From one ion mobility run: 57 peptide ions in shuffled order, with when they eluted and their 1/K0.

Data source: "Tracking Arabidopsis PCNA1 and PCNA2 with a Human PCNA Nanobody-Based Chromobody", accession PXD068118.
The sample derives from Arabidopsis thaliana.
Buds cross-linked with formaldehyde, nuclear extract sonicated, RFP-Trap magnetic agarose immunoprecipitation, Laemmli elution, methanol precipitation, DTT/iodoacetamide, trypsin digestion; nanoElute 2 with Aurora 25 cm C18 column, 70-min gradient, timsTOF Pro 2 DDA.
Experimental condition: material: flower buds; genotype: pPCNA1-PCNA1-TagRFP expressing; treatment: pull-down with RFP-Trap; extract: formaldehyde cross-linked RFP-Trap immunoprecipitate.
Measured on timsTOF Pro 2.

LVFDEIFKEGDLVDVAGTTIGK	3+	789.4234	75.9	0.934
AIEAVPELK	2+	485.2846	33.8	0.815
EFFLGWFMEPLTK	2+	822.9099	80.0	1.051
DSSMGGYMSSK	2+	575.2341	17.1	0.867
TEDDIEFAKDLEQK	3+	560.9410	38.0	0.860
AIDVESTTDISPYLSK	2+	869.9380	49.9	1.084
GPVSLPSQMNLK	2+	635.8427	43.9	0.935
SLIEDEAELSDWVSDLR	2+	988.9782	76.2	1.157
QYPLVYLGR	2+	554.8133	49.5	0.865
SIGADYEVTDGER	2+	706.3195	21.9	0.938
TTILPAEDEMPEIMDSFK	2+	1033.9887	73.5	1.190
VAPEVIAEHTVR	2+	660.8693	25.0	0.987
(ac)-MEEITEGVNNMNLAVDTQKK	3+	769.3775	66.6	0.923
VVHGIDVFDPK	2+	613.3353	38.6	0.942
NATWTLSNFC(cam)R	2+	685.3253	48.1	0.936
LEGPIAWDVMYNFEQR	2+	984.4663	74.8	1.146
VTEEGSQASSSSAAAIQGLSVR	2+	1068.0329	35.7	1.180
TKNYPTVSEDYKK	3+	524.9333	12.9	0.816
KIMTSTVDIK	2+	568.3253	20.7	0.889
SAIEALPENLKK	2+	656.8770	29.4	0.969
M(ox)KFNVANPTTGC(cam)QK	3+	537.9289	16.6	0.762
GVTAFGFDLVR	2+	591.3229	66.5	0.914
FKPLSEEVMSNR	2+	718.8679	30.0	0.997
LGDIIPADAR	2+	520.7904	33.5	0.830
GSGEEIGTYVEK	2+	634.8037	21.5	0.906
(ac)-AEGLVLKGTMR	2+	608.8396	44.6	0.954
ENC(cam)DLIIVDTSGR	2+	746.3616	41.5	0.984
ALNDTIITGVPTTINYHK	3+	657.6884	52.5	0.930
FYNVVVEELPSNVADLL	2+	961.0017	79.4	1.131
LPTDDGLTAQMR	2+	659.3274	31.9	0.936
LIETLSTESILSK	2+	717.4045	54.3	0.987
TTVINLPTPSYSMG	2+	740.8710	64.2	0.985
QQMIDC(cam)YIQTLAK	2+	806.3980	58.6	1.058
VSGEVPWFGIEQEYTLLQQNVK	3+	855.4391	76.8	1.026
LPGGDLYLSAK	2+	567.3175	39.4	0.892
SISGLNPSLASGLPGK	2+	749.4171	48.1	1.003
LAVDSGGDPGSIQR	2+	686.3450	20.0	0.929
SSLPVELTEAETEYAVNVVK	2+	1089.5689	70.6	1.221
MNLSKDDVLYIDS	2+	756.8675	50.5	1.014
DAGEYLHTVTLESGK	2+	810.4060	38.0	1.063
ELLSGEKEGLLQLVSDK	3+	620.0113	62.8	0.819
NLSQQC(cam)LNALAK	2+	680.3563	32.1	0.962
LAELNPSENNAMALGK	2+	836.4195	39.4	1.048
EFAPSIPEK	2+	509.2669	29.0	0.824
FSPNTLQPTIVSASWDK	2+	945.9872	60.3	1.119
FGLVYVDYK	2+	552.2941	49.8	0.880
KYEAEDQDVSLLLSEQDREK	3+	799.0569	39.0	1.037
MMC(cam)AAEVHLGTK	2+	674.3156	26.4	0.975
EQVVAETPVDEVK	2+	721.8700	28.1	0.986
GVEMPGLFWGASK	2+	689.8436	67.5	0.941
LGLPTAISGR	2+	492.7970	40.6	0.819
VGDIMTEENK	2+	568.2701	17.9	0.857
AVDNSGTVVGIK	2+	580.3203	22.2	0.869
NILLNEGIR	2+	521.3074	39.5	0.842
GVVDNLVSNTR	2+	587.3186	31.4	0.885
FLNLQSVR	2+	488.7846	41.4	0.835
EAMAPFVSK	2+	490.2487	30.1	0.808